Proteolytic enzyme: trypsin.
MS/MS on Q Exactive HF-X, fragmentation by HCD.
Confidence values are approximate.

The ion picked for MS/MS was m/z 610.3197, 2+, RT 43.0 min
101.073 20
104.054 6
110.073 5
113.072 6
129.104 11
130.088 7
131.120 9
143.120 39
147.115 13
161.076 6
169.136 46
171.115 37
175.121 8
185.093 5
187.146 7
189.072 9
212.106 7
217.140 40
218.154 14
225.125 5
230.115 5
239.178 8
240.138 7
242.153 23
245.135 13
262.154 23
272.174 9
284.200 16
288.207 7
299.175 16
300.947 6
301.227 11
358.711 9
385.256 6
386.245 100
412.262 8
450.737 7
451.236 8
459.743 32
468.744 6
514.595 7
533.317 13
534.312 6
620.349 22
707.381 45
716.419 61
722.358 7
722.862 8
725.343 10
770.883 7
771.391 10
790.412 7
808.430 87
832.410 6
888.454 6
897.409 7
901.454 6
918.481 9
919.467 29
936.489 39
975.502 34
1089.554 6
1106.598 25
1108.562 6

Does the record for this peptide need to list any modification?
None.

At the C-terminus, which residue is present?
Residue: arginine (R).

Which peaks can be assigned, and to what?
104.054 (immonium M), 175.121 (y1), 217.140 (a2), 245.135 (b2), 272.174 (y2), 358.711 (y6 2+), 385.256 (y3), 716.419 (y6), 888.454 (y8), 975.502 (y9)

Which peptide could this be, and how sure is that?
LMSGDPAYIPR (0.99)